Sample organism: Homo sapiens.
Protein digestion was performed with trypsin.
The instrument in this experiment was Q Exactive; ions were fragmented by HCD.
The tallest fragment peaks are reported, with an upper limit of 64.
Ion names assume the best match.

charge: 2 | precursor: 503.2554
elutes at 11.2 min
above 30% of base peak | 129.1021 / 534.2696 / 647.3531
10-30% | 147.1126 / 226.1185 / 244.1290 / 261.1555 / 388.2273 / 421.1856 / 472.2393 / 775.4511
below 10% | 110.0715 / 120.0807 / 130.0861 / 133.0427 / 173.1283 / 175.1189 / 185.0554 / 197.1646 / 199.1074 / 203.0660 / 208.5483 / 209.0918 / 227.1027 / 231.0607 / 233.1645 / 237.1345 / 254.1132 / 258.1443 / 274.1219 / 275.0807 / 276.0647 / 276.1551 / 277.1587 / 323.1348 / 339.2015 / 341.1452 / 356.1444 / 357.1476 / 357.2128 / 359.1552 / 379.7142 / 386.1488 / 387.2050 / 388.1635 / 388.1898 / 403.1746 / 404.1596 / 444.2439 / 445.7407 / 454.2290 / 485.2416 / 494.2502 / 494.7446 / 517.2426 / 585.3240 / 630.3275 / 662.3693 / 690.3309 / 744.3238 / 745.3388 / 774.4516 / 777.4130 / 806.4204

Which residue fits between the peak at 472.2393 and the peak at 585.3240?
The distance between the peaks is 113.0847, which fits the residue mass of leucine or isoleucine (L/I), 113.0841.

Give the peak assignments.
147.1126	y1
261.1555	y2
421.1856	y3
534.2696	y4
647.3531	y5
775.4511	y6
388.2273	y6++
445.7407	y7++
231.0607	b2
359.1552	b3
472.2393	b4
585.3240	b5
129.1021	y1-H2O
130.0861	y1-NH3
244.1290	y2-NH3
403.1746	y3-H2O
404.1596	y3-NH3
517.2426	y4-NH3
630.3275	y5-NH3
379.7142	y6-NH3++
341.1452	b3-H2O
454.2290	b4-H2O
203.0660	a2
444.2439	a4
494.2502	parent-H2O++
494.7446	parent-NH3++
274.1219	int. LC[Carbamidomethyl]
275.0807	int. C[Carbamidomethyl]N
357.2128	int. N[Deamidated]KI
387.2050	int. ILC[Carbamidomethyl]
388.1635	int. LC[Carbamidomethyl]N
133.0427	Imm-C(cam)

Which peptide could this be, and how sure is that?
DN[Deamidated]KILC[Carbamidomethyl]NK [99%]

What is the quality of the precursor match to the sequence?
Taking 503.2553 as the calculated m/z, the error equals +0.2 ppm.

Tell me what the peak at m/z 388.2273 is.
The ion y6++ accounts for m/z 388.2273: the last 6 residues (KILCNK), charge 2+.